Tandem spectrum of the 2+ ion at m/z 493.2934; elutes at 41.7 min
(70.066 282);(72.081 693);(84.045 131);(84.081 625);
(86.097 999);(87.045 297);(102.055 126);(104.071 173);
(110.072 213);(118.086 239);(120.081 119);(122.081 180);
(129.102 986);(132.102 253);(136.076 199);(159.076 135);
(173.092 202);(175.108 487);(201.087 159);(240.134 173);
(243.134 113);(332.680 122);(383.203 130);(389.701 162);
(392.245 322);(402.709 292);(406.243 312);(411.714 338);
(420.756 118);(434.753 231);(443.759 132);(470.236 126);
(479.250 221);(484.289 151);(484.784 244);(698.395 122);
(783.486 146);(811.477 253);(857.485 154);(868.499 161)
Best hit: KERLGGGLGV, probability 0.90
Modifications: none | Elemental formula: C42H76N14O13 | Calculated mass: 984.5716 Da | Error: +0.6 ppm | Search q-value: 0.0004 | Source protein: Mediator of RNA polymerase II transcription subunit 4 (MED4, Q9NPJ6) | Location: 11-20 | Organism: Homo sapiens
Annotated peaks: {"72.081": "immonium V", "84.045": "immonium E-H2O", "84.081": "immonium K-NH3", "86.097": "immonium L/I", "102.055": "immonium E", "118.086": "y(1)", "175.108": "y(2)", "240.134": "b(2)-H2O", "406.243": "b(8)++", "434.753": "b(9)++", "484.289": "precursor-H2O++", "484.784": "precursor-NH3++", "698.395": "b(7)", "783.486": "a(8)", "811.477": "b(8)", "857.485": "y(9)", "868.499": "b(9)"}

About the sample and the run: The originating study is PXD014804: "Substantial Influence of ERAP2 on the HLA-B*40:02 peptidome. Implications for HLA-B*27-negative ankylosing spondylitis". The sample was obtained from Homo sapiens. Experimental condition: strain: HMy2.C1R transfected with HLA-B*40:02; material: B lymphoblastoid cells; extract: HLA class I-bound peptides (W6/32 immunoaffinity, acid elution). Sample preparation did not include digestion with a protease. MS instrument: Q Exactive | fragmentation: HCD.